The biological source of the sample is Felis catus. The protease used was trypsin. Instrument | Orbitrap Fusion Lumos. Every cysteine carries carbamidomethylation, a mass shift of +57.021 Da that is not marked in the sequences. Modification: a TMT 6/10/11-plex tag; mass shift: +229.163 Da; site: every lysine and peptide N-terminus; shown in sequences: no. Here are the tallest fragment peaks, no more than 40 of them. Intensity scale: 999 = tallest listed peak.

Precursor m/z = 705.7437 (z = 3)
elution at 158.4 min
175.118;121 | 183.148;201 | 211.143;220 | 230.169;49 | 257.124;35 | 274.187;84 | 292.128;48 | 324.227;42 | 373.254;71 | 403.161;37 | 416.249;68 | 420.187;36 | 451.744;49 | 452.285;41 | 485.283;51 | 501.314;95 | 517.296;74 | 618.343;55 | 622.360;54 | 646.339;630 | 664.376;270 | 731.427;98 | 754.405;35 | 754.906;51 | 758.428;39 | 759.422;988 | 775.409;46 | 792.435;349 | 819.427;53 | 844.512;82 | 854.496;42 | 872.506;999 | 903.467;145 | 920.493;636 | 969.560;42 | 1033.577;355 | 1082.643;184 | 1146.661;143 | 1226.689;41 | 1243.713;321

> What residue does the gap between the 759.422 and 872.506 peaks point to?
The residue matching the gap of 113.084 is leucine or isoleucine (L/I), residue mass 113.084.

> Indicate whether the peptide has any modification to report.
No, nothing to report.

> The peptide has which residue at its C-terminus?
That is arginine (R).

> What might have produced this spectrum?
WTELLPLIQQYQVVR
ID confidence: firm
Close rivals: none in contention

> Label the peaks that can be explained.
y1: 175.118
y2: 274.187
y3: 373.254
y4: 501.314
y5: 664.376
y6: 792.435
y7: 920.493
y8: 1033.577
y9: 1146.661
y10: 1243.713
y10^2: 622.360
b1: 416.249
b2: 517.296
b3: 646.339
b4: 759.422
b5: 872.506
b6: 969.560
b7: 1082.643
y6-17: 775.409
y7-17: 903.467
y10-17: 1226.689
b5-18: 854.496
a3: 618.343
a4: 731.427
a5: 844.512
int. LP-28: 183.148
int. LP: 211.143
int. QQ: 257.124
int. QY: 292.128
int. LLP: 324.227
int. QQY: 420.187
int. PLIQ: 452.285
intact tag: 230.169

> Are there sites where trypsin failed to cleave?
There are none.

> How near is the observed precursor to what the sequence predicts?
The deviation from the calculated m/z of 705.7436 is +0.1 ppm.

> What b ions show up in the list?
b1, b2, b3, b4, b5, b6 and b7.